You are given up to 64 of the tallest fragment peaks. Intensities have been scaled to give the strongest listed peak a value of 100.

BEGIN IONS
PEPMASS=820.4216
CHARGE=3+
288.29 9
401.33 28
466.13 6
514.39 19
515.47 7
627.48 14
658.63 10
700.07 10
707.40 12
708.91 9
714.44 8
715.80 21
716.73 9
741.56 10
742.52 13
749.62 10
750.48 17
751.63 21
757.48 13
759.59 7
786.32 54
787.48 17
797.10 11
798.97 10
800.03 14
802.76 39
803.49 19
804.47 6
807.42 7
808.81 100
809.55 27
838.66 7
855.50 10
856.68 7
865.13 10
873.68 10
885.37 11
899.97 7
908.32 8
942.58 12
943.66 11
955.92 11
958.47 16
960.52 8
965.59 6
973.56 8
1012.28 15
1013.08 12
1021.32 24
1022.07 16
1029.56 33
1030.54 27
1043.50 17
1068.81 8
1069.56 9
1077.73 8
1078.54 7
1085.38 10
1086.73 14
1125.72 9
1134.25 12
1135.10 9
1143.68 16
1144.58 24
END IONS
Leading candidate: ATSNDKNNIANGDTTNNSLIIIR
Confidence in the match: 0.99
Mods: none; Formula: C100H171N33O39; Matched intensity: 39%; Cleavages seen: 11 of 22; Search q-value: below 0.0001; Order not fixed by the main ion series: T2-N7, N8-I9, N11-T14, I22-R23
Fragment ions: 288.29 = y_2; 401.33 = y_3; 514.39 = y_4; 515.47 = y_4 M+1; 627.48 = y_5; 658.63 = b_13 2+ or y_12 2+; 708.91 = b_14 2+; 714.44 = y_6; 715.80 = y_13 2+; 750.48 = b_15-H2O 2+; 751.63 = y_14 2+; 759.59 = b_15 2+; 797.10 = y_22 3+; 807.42 = b_16-H2O 2+; 865.13 = y_16 2+; 873.68 = b_17 2+; 942.58 = y_8; 958.47 = b_9; 973.56 = b_19 2+; 1029.56 = b_10; 1030.54 = b_10 M+1; 1043.50 = y_19 2+ or y_9; 1077.73 = b_21-H2O 2+; 1086.73 = b_21 2+; 1134.25 = b_22-H2O 2+; 1144.58 = y_21 2+ or y_10

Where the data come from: Species listed for the study: Bathymodiolus thermophilus and Bathymodiolus azoricus. Digestion: trypsin. Fragments were measured at unit resolution, so match them within 0.5 m/z.